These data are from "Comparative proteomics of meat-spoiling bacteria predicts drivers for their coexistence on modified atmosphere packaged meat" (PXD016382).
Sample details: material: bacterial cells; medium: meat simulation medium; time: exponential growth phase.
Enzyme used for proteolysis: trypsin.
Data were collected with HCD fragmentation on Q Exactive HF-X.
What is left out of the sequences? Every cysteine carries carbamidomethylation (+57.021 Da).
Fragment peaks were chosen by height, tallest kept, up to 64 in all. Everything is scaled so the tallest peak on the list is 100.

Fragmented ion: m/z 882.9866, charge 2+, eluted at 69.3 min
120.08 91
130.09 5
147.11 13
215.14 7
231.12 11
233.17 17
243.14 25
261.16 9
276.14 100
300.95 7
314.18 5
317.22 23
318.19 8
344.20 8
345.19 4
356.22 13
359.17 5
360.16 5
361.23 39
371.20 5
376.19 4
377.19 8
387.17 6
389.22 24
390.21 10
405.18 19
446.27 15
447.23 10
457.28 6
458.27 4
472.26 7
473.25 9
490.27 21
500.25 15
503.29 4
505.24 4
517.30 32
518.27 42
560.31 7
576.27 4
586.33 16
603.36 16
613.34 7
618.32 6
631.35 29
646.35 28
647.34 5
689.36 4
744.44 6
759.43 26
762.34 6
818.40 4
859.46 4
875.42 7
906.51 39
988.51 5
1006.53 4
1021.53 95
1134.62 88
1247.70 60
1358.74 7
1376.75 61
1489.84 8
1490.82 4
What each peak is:
147.11,y_1 +K
317.22,y_3 +GI
446.27,y_4 +E
517.30,y_5 +A
646.35,y_6 +E
759.43,y_7 +L
906.51,y_8 +F
1021.53,y_9 +D
1134.62,y_10 +L
1247.70,y_11 +L
1376.75,y_12 +E
1489.84,y_13 +I
276.14,b_3 +AGF
389.22,b_4 +I
518.27,b_5 +E
631.35,b_6 +L
744.44,b_7 +L
859.46,b_8 +D
1006.53,b_9 +F
130.09,y_1-NH3
1358.74,y_12-H2O
500.25,b_5-H2O
613.34,b_6-H2O
361.23,a_4
490.27,a_5
603.36,a_6
215.14,IE-CO internal
233.17,FI-CO internal
243.14,IE internal
261.16,FI internal
314.18,LEA internal
318.19,GFI internal
356.22,IEL internal
371.20,AEGI internal
376.19,LDF internal
390.21,FIE internal
447.23,GFIE internal
503.29,FIEL internal
505.24,DFLE internal
120.08,immonium F
Best hit: AGFIELLDFLEAEGIK - 99%
Modifications: none
Chemical formula: C83H129N17O25
Share of listed intensity explained: 86%
Backbone bonds with an ion: 12 of 15
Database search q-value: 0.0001
Source protein: HAD family phosphatase (RAK27_16300, A0AAW9K307)
Measured neutral mass: 1763.959 Da
Order not shown by the fragments: A1-F3, G14-I15